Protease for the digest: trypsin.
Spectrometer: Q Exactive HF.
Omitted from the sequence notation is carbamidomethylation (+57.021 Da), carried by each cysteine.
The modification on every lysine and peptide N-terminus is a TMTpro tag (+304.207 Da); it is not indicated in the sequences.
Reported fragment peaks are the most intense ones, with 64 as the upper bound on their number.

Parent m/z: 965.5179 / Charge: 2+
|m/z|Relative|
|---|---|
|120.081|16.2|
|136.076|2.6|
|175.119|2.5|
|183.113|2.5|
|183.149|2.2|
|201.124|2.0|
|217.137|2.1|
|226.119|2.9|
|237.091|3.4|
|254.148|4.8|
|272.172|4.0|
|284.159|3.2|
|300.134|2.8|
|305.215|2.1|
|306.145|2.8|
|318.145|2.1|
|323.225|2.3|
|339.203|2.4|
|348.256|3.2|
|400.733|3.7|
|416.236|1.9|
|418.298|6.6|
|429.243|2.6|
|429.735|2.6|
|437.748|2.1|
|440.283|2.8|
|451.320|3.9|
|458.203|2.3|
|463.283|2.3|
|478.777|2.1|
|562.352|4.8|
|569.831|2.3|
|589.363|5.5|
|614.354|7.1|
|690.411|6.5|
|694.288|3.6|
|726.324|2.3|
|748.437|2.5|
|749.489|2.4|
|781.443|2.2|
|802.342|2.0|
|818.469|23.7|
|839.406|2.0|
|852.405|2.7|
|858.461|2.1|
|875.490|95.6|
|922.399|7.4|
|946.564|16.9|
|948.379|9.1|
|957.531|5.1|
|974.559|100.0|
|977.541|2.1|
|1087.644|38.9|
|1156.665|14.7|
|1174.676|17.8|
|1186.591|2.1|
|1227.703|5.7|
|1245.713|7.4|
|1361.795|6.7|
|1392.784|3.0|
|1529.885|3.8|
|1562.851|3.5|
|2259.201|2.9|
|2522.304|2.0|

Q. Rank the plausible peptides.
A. LGNTQGVISAFSTIMS
Certainty: 0.99
Lower-ranked matches: none

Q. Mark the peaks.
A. 120.081 [imm(F)], 183.113 [internal IS-H2O], 201.124 [internal IS], 237.091 [y2], 305.215 [cleaved tag], 306.145 [internal SAF], 418.298 [b1], 589.363 [b3], 690.411 [b4], 818.469 [b5], 858.461 [b6-NH3], 875.490 [b6], 946.564 [a7], 957.531 [b7-NH3], 974.559 [b7], 1087.644 [b8], 1156.665 [b9-H2O], 1174.676 [b9], 1227.703 [b10-H2O], 1245.713 [b10], 1392.784 [b11], 1562.851 [b13-H2O]